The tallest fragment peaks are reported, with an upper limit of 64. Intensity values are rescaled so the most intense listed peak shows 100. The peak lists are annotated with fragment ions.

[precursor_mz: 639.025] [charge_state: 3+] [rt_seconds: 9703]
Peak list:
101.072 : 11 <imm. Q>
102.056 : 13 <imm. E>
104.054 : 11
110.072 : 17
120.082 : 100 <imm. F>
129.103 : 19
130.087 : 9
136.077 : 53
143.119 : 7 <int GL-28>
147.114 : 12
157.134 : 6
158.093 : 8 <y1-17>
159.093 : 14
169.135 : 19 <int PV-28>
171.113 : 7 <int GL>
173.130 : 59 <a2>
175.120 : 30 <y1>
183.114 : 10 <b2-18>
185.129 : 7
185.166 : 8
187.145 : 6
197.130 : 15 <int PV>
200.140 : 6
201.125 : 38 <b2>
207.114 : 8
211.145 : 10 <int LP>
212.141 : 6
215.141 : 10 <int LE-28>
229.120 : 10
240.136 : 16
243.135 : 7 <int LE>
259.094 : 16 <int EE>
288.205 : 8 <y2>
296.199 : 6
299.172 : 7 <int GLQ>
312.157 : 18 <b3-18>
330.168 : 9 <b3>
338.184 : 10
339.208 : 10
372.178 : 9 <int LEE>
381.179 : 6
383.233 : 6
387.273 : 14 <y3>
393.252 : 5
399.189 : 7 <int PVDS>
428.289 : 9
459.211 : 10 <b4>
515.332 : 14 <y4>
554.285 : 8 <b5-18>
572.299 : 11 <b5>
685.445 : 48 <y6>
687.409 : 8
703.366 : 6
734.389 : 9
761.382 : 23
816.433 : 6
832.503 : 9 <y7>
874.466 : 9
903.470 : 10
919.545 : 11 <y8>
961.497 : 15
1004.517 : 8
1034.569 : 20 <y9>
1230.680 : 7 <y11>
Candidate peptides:
* SLEELLPVDSFGLQVIR, almost certain
Modifications: none
Explained intensity: 62%
Protein match: DNA-directed RNA polymerase (RPO41, A0A1D8PCA4)
Taxon: Candida albicans
Neutral mass: 1914.053 Da

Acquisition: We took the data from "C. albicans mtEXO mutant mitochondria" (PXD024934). Material from Candida albicans was analysed. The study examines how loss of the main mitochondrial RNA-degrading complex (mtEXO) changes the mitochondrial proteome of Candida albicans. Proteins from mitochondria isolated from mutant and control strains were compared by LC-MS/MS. Experimental condition: material: isolated mitochondria; extract: FASP trypsin digest. The protein sample was treated with trypsin for digestion. Mass spectrometer LTQ Orbitrap Elite, fragmentation HCD.